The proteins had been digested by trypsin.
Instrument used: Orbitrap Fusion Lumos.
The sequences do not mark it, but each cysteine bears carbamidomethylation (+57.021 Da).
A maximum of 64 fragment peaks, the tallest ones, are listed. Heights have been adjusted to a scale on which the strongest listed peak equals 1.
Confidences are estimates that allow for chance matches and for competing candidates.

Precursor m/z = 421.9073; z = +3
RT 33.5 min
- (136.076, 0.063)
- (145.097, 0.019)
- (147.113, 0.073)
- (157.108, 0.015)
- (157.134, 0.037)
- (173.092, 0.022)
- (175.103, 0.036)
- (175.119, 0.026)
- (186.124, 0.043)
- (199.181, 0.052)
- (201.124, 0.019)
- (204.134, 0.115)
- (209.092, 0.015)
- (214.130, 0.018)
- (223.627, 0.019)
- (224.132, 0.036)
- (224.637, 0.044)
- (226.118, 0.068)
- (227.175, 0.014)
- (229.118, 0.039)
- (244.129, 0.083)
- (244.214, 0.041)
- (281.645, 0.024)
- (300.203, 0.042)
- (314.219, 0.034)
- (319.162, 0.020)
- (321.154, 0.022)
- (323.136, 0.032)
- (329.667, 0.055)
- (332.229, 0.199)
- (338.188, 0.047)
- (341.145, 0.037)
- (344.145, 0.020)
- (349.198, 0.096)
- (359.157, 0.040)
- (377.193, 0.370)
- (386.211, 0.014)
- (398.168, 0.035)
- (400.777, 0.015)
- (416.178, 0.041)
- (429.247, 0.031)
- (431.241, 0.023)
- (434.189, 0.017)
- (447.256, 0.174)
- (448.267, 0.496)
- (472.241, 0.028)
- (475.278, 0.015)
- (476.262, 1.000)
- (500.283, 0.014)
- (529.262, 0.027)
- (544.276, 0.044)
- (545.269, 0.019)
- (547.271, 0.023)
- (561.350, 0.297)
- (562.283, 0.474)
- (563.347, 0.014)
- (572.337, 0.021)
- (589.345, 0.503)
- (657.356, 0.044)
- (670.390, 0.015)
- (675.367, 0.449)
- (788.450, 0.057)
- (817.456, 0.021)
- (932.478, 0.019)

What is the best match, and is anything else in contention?
RGYVIIDDKGK, 0.99

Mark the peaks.
136.076 (Imm-Y); 147.113 (y1+); 186.124 (y2-H2O+); 199.181 (internal-II-CO); 201.124 (internal-ID-CO); 204.134 (y2+); 214.130 (b2+); 224.132 (y4++); 227.175 (internal-II); 229.118 (internal-ID); 244.129 (internal-DK); 281.645 (y5++); 314.219 (y3-H2O+); 332.229 (y3+); 338.188 (y6++); 344.145 (internal-IDD); 349.198 (a3+); 359.157 (internal-DDK); 377.193 (b3+); 416.178 (internal-DDKG); 429.247 (y4-H2O+); 447.256 (y4+); 448.267 (a4+); 472.241 (internal-IDDK); 476.262 (b4+); 544.276 (y5-H2O+); 561.350 (a5+); 562.283 (y5+); 589.345 (b5+); 657.356 (y6-H2O+); 675.367 (y6+); 788.450 (y7+); 817.456 (b7+); 932.478 (b8+)

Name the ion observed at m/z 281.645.
You are looking at y5++ at m/z 281.645, which corresponds to the last 5 residues (DDKGK), charge 2+.

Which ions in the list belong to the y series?
y1, y2, y3, y4, y5, y6 and y7.

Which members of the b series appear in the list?
b2, b3, b4, b5, b7 and b8.